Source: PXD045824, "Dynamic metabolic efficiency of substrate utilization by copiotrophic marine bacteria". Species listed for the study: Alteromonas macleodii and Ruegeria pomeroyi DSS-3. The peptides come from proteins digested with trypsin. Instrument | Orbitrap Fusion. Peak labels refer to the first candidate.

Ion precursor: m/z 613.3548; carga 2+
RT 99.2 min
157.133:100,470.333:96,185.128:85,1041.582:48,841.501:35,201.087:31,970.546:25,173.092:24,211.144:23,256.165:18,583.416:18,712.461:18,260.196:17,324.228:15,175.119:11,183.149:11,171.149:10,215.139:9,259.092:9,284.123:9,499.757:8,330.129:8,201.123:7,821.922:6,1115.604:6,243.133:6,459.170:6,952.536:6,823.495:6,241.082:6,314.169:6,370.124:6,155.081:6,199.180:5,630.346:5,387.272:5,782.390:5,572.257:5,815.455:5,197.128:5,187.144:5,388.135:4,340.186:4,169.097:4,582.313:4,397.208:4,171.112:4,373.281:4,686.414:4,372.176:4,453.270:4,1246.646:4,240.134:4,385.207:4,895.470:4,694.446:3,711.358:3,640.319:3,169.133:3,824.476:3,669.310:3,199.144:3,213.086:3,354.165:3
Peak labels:
y2 +LK: 260.196
y3 +L: 373.281
y4 +P: 470.333
y5 +L: 583.416
y6 +E: 712.461
y7 +E: 841.501
y8 +E: 970.546
y9 +A: 1041.582
b2 +AL: 185.128
b3 +A: 256.165
b4 +E: 385.207
y6-H2O: 694.446
y7-H2O: 823.495
y7-NH3: 824.476
y8-H2O: 952.536
a2: 157.133
int AE-CO: 173.092
int LP-CO: 183.149
int AE: 201.087
int LP: 211.144
int EL-CO: 215.139
int EE-H2O: 241.082
int EL: 243.133
int EE: 259.092
int LAE: 314.169
int LPL: 324.228
int AEE: 330.129
int ELP: 340.186
int EEL-H2O: 354.165
int EEE-H2O: 370.124
int EEL: 372.176
int EEE: 388.135
int ELPL: 453.270
int AEEE: 459.170
Likeliest peptide: ALAEEELPLLK (high)
Modified residues: none
Molecular formula: C56H96N12O18
Precursor mass error: -1.2 ppm
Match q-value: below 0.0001
Source protein: Peptide chain release factor 1 (prfA, Q5LQM7)
Taxon: Ruegeria pomeroyi
Neutral mass: 1224.695 Da
Residues the ladder does not order: A1-L2, L10-K11
Probably co-isolated: VVAEKPSVPADLMGDKEALDLVR, charge 4, m/z 613.83; its peaks: y1 175.119, b2 199.144, y3 387.272, y6 686.414, y10 1115.604, y11 1246.646